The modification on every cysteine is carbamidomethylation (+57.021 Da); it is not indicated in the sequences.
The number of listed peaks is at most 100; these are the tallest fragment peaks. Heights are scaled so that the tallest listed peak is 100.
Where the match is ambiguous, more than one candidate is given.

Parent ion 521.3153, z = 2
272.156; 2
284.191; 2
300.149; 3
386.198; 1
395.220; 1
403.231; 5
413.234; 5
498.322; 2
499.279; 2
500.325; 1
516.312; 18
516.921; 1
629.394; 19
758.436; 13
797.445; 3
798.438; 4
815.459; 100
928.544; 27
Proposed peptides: {"LLGELILDR": 0.50, "LLGELLLDR": 0.50}
The I/L forms fit the peaks equally well.
Assigned peaks (best match):
284.191,b3
386.198,y3-NH3
403.231,y3
413.234,b4
499.279,y4-NH3
516.312,y4
629.394,y5
758.436,y6
797.445,y7-H2O
798.438,y7-NH3
815.459,y7
928.544,y8

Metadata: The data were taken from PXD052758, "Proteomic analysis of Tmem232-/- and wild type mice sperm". The sample material stems from Mus musculus. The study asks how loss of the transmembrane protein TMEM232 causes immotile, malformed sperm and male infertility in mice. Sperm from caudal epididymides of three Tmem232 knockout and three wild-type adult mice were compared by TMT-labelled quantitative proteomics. Sample conditions: material: sperm from caudal epididymis; time: 8 weeks old; multiplexed genotypes: Tmem232 knockout and wild type. Cleaved with trypsin. For these measurements the instrument was timsTOF Pro. These are deconvoluted peaks, so an ion of higher charge, the precursor included, can appear at its 1+ m/z.